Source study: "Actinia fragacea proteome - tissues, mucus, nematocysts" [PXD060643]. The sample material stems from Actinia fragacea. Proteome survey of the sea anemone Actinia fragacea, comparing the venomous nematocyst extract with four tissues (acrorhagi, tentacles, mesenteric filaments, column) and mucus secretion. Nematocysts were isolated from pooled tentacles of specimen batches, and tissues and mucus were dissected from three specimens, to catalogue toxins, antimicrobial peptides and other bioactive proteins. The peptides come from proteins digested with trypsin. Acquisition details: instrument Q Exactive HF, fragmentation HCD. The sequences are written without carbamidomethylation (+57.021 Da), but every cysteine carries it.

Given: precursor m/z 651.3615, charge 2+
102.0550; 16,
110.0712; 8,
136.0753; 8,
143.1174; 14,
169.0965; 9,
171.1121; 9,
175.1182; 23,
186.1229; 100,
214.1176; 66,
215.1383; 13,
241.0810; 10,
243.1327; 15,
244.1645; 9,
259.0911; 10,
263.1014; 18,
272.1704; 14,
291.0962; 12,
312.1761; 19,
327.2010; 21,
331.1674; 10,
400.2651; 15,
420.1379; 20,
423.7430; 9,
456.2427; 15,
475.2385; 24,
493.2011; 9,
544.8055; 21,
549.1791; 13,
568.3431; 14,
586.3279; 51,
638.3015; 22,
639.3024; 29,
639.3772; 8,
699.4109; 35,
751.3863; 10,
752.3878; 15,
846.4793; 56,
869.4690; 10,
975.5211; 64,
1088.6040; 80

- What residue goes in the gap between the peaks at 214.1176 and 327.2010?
  A residue mass of 113.0841, that of leucine or isoleucine (L/I), matches the observed gap of 113.0834.

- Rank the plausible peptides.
  NVLEFLGEKPR
Assignment confidence: 99%

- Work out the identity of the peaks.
  186.1229 (a2), 1088.6040 (y9), 214.1176 (b2), 975.5211 (y8), 846.4793 (y7), 586.3279 (y5), 699.4109 (y6), 175.1182 (y1), 544.8055 (y9(2+)), 327.2010 (b3), 102.0550 (imm(E)), 243.1327 (int(LE)), 400.2651 (y3), 456.2427 (b4), 272.1704 (y2), 143.1174 (int(LG-CO)), 215.1383 (int(LE-CO)), 171.1121 (int(LG)), 423.7430 (y7(2+))

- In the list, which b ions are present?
  b2, b3 and b4.

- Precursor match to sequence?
  Compared with the calculated m/z (651.3642), the error amounts to -4.2 ppm.

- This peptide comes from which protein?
  Death-associated protein kinase 3-like (LOC116288077, A0A6P8H5A6, Actinia tenebrosa), residues 105 to 115.